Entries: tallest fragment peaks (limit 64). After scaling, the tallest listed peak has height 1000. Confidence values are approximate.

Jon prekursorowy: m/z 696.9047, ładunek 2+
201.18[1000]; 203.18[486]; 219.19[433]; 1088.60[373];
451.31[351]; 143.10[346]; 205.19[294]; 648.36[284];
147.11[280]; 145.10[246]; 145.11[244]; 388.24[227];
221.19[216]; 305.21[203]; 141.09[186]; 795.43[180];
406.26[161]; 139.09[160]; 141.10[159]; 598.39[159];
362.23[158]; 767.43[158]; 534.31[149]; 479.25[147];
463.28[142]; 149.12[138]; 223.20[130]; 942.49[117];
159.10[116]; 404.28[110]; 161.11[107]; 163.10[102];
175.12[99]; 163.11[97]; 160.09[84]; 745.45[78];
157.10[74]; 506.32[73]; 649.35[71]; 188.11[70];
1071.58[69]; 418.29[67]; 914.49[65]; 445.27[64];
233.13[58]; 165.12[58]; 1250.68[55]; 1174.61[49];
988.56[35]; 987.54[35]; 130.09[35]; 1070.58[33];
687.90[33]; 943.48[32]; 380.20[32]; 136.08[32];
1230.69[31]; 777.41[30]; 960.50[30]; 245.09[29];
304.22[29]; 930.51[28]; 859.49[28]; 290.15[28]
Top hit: (itraq8)-TGANFFK(itraq8)
Conf.: near certain
PTMs: an iTRAQ 8-plex tag on the N-terminus and an iTRAQ 8-plex tag on K7 | Elemental formula: C51[13C]14H101N15[15N]2O16 | Intensity explained: 25% | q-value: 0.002 | Taxon: Microcystis aeruginosa | Order not shown by the fragments: none
Ions assigned: 451.31 -> y1, 648.36 -> b4, 305.21 -> whole tag, 795.43 -> b5, 406.26 -> b1, 598.39 -> y2, 767.43 -> a5, 534.31 -> b3, 463.28 -> b2, 942.49 -> b6, 745.45 -> y3, 506.32 -> a3, 914.49 -> a6, 445.27 -> b2-H2O, 987.54 -> y6, 687.90 -> p-H2O(2+), 777.41 -> b5-H2O, 930.51 -> y5, 859.49 -> y4

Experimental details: The sample derives from Microcystis aeruginosa. Conditions of this sample: strain: FACHB-905; material: cells; medium: BG-11 with varied phosphorus; time: 7 days; mixed conditions: phosphorus 5.4 mg/L (2 replicates), 0.054 mg/L (3 replicates), 0 mg/L (3 replicates); fraction: SCX fraction 9. Protease: trypsin. MS/MS on Q Exactive HF, fragmentation by HCD.